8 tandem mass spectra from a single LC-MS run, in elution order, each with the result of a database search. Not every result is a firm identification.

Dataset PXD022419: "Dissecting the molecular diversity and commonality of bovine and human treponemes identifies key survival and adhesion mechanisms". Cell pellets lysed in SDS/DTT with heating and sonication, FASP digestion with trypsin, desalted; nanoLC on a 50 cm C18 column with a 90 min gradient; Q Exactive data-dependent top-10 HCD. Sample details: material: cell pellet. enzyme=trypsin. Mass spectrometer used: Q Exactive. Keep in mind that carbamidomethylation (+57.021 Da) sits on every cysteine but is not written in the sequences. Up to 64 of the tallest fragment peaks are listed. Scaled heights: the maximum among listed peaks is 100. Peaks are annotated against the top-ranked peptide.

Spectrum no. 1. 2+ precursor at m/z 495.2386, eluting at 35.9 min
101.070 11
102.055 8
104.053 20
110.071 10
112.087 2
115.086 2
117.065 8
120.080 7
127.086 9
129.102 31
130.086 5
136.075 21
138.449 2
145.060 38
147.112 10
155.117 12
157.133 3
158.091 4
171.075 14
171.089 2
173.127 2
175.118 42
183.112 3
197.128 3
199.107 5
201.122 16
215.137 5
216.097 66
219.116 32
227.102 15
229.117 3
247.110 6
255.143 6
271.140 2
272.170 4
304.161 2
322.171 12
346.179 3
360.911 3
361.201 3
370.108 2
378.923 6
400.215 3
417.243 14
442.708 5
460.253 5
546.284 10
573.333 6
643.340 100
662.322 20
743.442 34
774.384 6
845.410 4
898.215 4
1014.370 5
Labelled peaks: 102.055 [Imm-E] | 104.053 [Imm-M] | 112.087 [Imm-R-NH3] | 117.065 [a2+] | 145.060 [b2+] | 158.091 [y1-NH3+] | 175.118 [y1+] | 199.107 [internal PE-CO] | 216.097 [b3+] | 227.102 [internal PE] | 304.161 [y2+] | 322.171 [y5++] | 400.215 [y3-NH3+] | 417.243 [y3+] | 546.284 [y4+] | 643.340 [y5+] | 774.384 [y6+] | 845.410 [y7+]
Suggested sequence: SGAMPEIER
How sure: high

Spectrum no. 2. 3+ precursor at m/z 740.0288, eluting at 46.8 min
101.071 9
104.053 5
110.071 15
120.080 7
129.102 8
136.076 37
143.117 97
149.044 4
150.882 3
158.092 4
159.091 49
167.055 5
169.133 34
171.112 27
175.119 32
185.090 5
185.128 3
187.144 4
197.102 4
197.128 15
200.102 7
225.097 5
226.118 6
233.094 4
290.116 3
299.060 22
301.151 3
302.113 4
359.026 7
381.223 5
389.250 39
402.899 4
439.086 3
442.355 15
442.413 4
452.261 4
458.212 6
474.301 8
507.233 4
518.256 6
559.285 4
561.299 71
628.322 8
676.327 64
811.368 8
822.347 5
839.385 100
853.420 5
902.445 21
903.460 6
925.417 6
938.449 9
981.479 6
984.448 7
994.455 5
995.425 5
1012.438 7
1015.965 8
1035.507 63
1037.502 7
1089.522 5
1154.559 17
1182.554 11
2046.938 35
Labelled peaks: 101.071 [Imm-Q] | 136.076 [Imm-Y] | 143.117 [a2+] | 158.092 [y1-NH3+] | 159.091 [Imm-W] | 169.133 [internal PV-CO] | 171.112 [b2+] | 175.119 [y1+] | 185.090 [internal SP] | 197.128 [internal PV] | 226.118 [internal PQ] | 302.113 [internal WD] | 389.250 [y3+] | 458.212 [internal WDR] | 518.256 [y9++] | 561.299 [y5+] | 628.322 [b5+] | 676.327 [y6+] | 822.347 [y7-NH3+] | 839.385 [y7+] | 853.420 [b7+] | 938.449 [y8+] | 981.479 [b8+] | 1035.507 [y9+] | 1154.559 [a10+] | 1182.554 [b10+] | 2046.938 [y17+]
Suggested sequence: AVWDRPQQNSPVYN(deam)GDTIR isolated at M+1
How sure: low

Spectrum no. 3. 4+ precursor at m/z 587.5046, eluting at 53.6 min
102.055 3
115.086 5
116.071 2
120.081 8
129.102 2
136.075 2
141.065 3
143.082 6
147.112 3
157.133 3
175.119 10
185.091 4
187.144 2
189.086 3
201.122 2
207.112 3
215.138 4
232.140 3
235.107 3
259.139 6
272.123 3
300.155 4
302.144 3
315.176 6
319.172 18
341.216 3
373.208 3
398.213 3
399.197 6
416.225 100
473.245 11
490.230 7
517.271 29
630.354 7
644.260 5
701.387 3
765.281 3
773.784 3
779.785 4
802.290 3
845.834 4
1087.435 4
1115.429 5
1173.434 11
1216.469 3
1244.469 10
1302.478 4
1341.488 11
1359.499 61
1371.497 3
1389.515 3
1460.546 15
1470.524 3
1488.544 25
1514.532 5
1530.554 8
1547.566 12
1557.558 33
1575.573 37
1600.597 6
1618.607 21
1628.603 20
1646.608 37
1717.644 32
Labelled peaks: 102.055 [Imm-E] | 115.086 [internal AA-CO] | 120.081 [Imm-F] | 143.082 [internal AA] | 175.119 [y1+] | 185.091 [internal PS] | 187.144 [internal IT-CO] | 215.138 [internal IT] | 232.140 [y2+] | 259.139 [y5++] | 300.155 [b3+] | 302.144 [y3-NH3+] | 319.172 [y3+] | 398.213 [y4-H2O+] | 399.197 [y4-NH3+] | 416.225 [y4+] | 517.271 [y5+] | 630.354 [y6+] | 701.387 [y7+] | 1087.435 [a11+] | 1115.429 [b11+] | 1216.469 [a12+] | 1244.469 [b12+] | 1341.488 [b13-H2O+] | 1359.499 [b13+] | 1460.546 [a14+] | 1470.524 [b14-H2O+] | 1488.544 [b14+] | 1557.558 [b15-H2O+] | 1575.573 [b15+] | 1618.607 [a16+] | 1628.603 [b16-H2O+] | 1646.608 [b16+] | 1717.644 [b17+]
Suggested sequence: ADIAQTFGSGEEDESAAITPSGR with a calcium ion in place of two protons (+37.947 Da) (unlocalised)
How sure: fairly high

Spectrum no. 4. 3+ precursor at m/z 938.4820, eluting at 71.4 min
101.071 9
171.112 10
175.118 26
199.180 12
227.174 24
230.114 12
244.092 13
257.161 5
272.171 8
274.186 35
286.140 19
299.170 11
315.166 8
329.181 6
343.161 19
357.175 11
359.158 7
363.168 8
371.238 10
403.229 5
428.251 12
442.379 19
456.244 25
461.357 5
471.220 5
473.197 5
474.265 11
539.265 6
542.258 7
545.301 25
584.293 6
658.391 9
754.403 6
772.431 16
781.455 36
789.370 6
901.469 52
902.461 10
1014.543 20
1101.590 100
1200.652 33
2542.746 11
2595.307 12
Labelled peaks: 101.071 [Imm-Q] | 171.112 [b2+] | 175.118 [y1+] | 230.114 [internal TQ] | 244.092 [internal EN] | 257.161 [y2-NH3+] | 274.186 [y2+] | 286.140 [b3+] | 299.170 [internal AVQ] | 315.166 [internal NTV] | 329.181 [a4+] | 343.161 [internal GDAV] | 357.175 [b4+] | 403.229 [y3+] | 428.251 [a5+] | 456.244 [b5+] | 473.197 [internal TQEN] | 474.265 [y4+] | 545.301 [y5+] | 584.293 [b6+] | 658.391 [y6+] | 754.403 [b8+] | 772.431 [y7+] | 901.469 [y8+] | 1014.543 [y9+] | 1101.590 [y10+] | 1200.652 [y11+]
Suggested sequence: IGDAVQAVN(deam)GITQENTVSIENLAAEVR isolated at M+1
How sure: medium
Next best: IGDAVQAVNGITQEN(deam)TVSIENLAAEVR isolated at M+1 (very low)

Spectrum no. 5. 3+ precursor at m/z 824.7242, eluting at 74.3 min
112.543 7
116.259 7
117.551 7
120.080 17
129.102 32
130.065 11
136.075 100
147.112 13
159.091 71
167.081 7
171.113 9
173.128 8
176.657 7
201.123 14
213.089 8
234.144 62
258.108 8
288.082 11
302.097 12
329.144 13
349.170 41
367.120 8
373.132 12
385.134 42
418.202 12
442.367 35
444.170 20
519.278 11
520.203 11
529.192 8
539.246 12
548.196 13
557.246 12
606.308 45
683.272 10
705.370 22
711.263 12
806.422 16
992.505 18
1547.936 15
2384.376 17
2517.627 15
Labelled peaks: 129.102 [y1-H2O+] | 136.075 [Imm-Y] | 147.112 [y1+] | 159.091 [Imm-W] | 171.113 [internal AV] | 201.123 [a2+] | 234.144 [y2+] | 258.108 [internal DAA] | 288.082 [internal N(deam)GD] | 302.097 [internal DDA] | 329.144 [internal DAAA] | 349.170 [y3+] | 373.132 [internal DDAA] | 385.134 [internal PN(deam)GD] | 519.278 [y5+] | 539.246 [b6-H2O+] | 548.196 [internal PN(deam)GDY] | 606.308 [y6+] | 705.370 [y7+] | 711.263 [internal PN(deam)GDYY] | 806.422 [y8+] | 992.505 [y9+]
Suggested sequence: LDDAAAVLPN(deam)GDYYWTVSGIDSK isolated at M+1
How sure: fairly high

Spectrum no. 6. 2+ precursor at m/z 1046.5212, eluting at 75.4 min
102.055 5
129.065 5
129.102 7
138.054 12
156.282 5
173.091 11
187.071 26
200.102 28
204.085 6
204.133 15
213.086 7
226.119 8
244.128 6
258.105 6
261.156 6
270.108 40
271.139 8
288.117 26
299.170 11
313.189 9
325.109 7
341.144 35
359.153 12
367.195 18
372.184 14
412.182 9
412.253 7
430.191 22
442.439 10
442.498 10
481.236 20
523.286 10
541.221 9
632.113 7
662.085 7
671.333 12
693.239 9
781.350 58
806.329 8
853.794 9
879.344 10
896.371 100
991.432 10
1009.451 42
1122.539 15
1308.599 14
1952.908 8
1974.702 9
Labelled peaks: 102.055 [Imm-E] | 129.102 [y1-H2O+] | 173.091 [internal TA] | 187.071 [b2+] | 200.102 [internal AQ] | 204.133 [y2+] | 226.119 [internal TAA-H2O] | 244.128 [internal TAA] | 270.108 [b3-H2O+] | 271.139 [internal AAQ] | 288.117 [b3+] | 299.170 [internal LNA] | 341.144 [b4-H2O+] | 359.153 [b4+] | 367.195 [y3+] | 372.184 [internal TAAQ] | 412.182 [b5-H2O+] | 412.253 [internal ILNA] | 430.191 [b5+] | 481.236 [y4+] | 541.221 [b6-NH3+] | 671.333 [b7+] | 781.350 [y7+] | 879.344 [y8-NH3+] | 896.371 [y8+] | 1009.451 [y9+] | 1122.539 [y10+]
Suggested sequence: GETAAQILNAIIN(deam)GNENYGK isolated at M+1
How sure: fairly high

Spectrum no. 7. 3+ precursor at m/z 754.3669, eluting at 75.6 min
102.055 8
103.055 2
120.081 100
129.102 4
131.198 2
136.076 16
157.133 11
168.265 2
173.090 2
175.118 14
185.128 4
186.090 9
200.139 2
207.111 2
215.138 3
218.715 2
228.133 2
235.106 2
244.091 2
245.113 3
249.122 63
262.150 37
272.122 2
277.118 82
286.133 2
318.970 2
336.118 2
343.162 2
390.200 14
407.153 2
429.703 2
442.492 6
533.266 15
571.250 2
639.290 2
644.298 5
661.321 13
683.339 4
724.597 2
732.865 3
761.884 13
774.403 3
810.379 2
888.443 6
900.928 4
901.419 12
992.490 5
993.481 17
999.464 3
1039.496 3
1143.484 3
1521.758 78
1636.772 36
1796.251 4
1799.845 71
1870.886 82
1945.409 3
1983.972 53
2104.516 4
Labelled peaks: 102.055 [Imm-E] | 120.081 [Imm-F] | 136.076 [Imm-Y] | 157.133 [internal LA-CO] | 175.118 [y1+] | 185.128 [internal LA] | 200.139 [internal NL-CO] | 207.111 [internal AY-CO] | 228.133 [internal NL] | 235.106 [internal AY] | 249.122 [a2+] | 262.150 [y2+] | 272.122 [internal AAE] | 277.118 [b2+] | 390.200 [b3+] | 533.266 [y5+] | 644.298 [y6-NH3+] | 661.321 [y6+] | 774.403 [y7+] | 810.379 [y16-H2O++] | 888.443 [y8+] | 900.928 [y17++] | 1799.845 [b17+] | 1870.886 [b18+]
Suggested sequence: FELAYNGVAIAAENLQAAESR + an aluminium ion in place of three protons (+23.958 Da) (site open)
How sure: fairly high

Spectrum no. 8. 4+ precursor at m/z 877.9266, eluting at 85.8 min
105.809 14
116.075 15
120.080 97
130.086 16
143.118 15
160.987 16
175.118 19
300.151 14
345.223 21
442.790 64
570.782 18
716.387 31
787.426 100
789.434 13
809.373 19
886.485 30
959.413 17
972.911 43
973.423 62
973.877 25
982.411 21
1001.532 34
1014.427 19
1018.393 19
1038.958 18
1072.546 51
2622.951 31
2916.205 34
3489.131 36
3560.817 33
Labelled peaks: 120.080 [Imm-F] | 175.118 [y1+] | 300.151 [internal LAD] | 345.223 [y3+] | 716.387 [y6+] | 787.426 [y7+] | 886.485 [y8+] | 972.911 [b19-H2O++] | 973.423 [b19-NH3++] | 1001.532 [y9+] | 1072.546 [y10+]
Suggested sequence: N(deam)GVTTVFDHHASYGETTGSLFTLADVAEELGLR
How sure: low